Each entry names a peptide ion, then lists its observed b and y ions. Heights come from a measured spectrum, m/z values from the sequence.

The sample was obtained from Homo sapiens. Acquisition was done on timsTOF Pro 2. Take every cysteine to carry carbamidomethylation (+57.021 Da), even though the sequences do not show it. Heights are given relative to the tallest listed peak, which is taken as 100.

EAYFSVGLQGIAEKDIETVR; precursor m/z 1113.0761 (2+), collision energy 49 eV
364.150 65 b3
375.235 52 y3
504.278 98 y4
511.219 93 b4
598.251 19 b5
617.362 24 y5
697.319 61 b6
732.389 20 y6
754.341 100 b7
860.484 24 y7
989.526 83 y8
1060.563 61 y9
1165.589 20 b11
1230.669 80 y11
1236.626 100 b12
1358.727 80 y12
1471.812 39 y13
1528.833 57 y14

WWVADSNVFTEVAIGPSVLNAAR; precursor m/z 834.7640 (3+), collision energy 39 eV
373.166 25 b2
414.240 51 y8++
431.236 75 y4
472.234 95 b3
544.320 52 y5
643.389 27 y6
658.298 58 b5
827.473 41 y8
859.373 25 b7
879.481 66 y17++
884.495 31 y9
922.997 99 y18++
958.442 11 b8
997.579 49 y10
1016.029 57 y20++
1068.616 73 y11
1105.510 12 b9
1158.603 100 y22++
1167.684 12 y12

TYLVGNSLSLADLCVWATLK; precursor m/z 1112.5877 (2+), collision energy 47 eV
265.118 23 b2
361.245 46 y3
378.202 83 b3
432.282 29 y4
477.271 87 b4
534.292 24 b5
618.361 100 y5
648.335 50 b6
717.429 30 y6
735.367 37 b7
848.451 36 b8
877.460 40 y7
935.483 48 b9
990.544 48 y8
1048.567 19 b10
1105.571 53 y9
1176.608 54 y10
1234.631 30 b12
1289.692 50 y11
1347.715 19 b13
1376.724 81 y12
1489.808 18 y13
1576.840 10 y14
1606.815 11 b15
1690.883 9 y15

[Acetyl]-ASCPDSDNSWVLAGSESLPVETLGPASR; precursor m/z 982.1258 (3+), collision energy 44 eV
430.241 26 y4
487.262 79 y5
513.783 77 y10++
570.325 31 y11++
573.197 55 b5
600.346 30 y6
660.229 13 b6
701.394 50 y7
750.389 12 y15++
830.437 27 y8
842.449 100 y17++
929.505 48 y9
976.331 30 b9
985.023 50 y19++
1026.558 78 y10
1028.539 19 y20++
1139.642 13 y11
1226.674 36 y12
1261.479 14 b11
1292.630 67 y25++
1355.717 24 y13
1570.807 23 y16
1683.891 43 y17

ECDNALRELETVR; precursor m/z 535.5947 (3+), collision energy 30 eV
274.187 10 y2
290.081 22 b2
375.235 41 y3
451.756 52 y7++
504.278 35 y4
508.298 35 y8++
543.817 32 y9++
590.188 20 b5
600.838 51 y10++
617.362 29 y5
658.352 100 y11++
738.367 27 y12++
746.404 4 y6
988.415 13 b8

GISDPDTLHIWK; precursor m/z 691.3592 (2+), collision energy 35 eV
333.192 16 y2
373.172 16 b4
446.276 80 y3
583.335 39 y4
686.299 16 b7
797.467 23 y6
912.494 27 y7
936.442 43 b9
1009.547 100 y8
1049.526 34 b10
1124.573 7 y9
1211.605 27 y10

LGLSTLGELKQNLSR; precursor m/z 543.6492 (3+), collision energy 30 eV
262.151 30 y2
284.197 44 b3
373.219 18 y6++
375.235 22 y3
429.761 21 y7++
472.277 30 b5
489.278 25 y4
494.283 42 y8++
522.793 47 y9++
579.336 58 y10++
617.337 43 y5
629.859 37 y11++
642.382 14 b7
673.375 100 y12++
727.914 7 b14++
729.917 37 y13++
745.432 22 y6
758.428 15 y14++
858.516 29 y7
987.558 32 y8
1044.580 33 y9
1157.664 32 y10

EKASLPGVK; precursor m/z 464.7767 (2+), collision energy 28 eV
258.145 54 b2
303.203 45 y3
400.255 100 y4
513.340 34 y5
529.298 35 b5
600.372 75 y6
671.409 35 y7

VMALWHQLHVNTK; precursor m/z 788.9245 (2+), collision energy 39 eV
231.116 27 b2
248.160 85 y2
302.153 20 b3
362.203 77 y3
415.237 33 b4
461.272 100 y4
598.331 33 y5
601.317 17 b5
711.415 54 y6
738.376 34 b6
839.473 43 y7
866.434 20 b7
976.532 28 y8
979.518 40 b8
1116.577 18 b9
1162.612 8 y9
1215.646 16 b10
1275.696 34 y10
1329.688 16 b11
1346.733 26 y11

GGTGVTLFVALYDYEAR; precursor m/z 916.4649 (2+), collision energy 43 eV
273.119 100 b4
473.235 11 b6
538.262 12 y4
653.289 39 y5
733.388 86 b8
816.352 47 y6
929.436 48 y7
1000.473 21 y8
1099.542 10 y9
1246.610 59 y10
1460.742 56 y12

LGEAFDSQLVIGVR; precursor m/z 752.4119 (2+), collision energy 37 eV
300.155 47 b3
331.209 100 y3
371.193 53 b4
444.293 91 y4
543.361 32 y5
633.288 23 b6
656.445 31 y6
720.320 35 b7
784.504 10 y7
871.536 63 y8
961.463 9 b9
986.563 81 y9
1060.531 19 b10
1133.631 66 y10
1204.668 32 y11
1333.711 26 y12
1390.733 10 y13

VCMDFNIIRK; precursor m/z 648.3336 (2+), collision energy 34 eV
260.106 24 b2
303.214 46 y2
391.147 34 b3
416.298 42 y3
506.174 34 b4
529.382 54 y4
643.425 100 y5
653.242 8 b5
767.285 33 b6
790.493 46 y6
905.520 52 y7
1036.561 73 y8
1196.591 8 y9